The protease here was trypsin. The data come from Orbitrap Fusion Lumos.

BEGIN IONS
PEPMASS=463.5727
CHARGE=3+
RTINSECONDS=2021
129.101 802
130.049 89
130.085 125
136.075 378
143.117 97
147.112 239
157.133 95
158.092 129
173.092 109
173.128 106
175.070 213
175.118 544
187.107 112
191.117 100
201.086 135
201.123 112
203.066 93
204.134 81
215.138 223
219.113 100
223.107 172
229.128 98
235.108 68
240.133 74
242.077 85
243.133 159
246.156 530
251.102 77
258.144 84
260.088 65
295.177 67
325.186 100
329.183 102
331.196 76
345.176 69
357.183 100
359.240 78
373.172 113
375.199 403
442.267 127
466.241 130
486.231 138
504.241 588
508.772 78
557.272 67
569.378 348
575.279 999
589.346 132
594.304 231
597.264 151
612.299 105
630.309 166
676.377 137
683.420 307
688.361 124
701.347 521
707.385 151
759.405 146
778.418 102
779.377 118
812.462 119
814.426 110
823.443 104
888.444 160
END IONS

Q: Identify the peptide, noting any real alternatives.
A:
- DSGIKEALAEEAR: secure

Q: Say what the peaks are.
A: 175.118 = y1, 246.156 = y2, 375.199 = y3, 504.241 = y4, 575.279 = y5, 688.361 = y6, 759.405 = y7, 888.444 = y8, 508.772 = y9++, 203.066 = b2, 260.088 = b3, 373.172 = b4, 630.309 = b6, 701.347 = b7, 814.426 = b8, 158.092 = y1-NH3, 229.128 = y2-NH3, 357.183 = y3-H2O, 486.231 = y4-H2O, 557.272 = y5-H2O, 242.077 = b3-H2O, 612.299 = b6-H2O, 175.070 = a2, 345.176 = a4, 173.092 = EA-CO internal, 201.086 = EA internal, 240.133 = KE-H2O internal, 258.144 = KE internal, 329.183 = KEA internal, 442.267 = IKEA internal

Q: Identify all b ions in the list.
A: b2, b3, b4, b6, b7 and b8.

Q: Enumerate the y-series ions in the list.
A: y1, y2, y3, y4, y5, y6, y7, y8 and y9.

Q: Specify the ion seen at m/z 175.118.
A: m/z 175.118, ion y1, the last residue (R), charge 1+.

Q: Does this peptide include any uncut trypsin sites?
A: 1, after K5.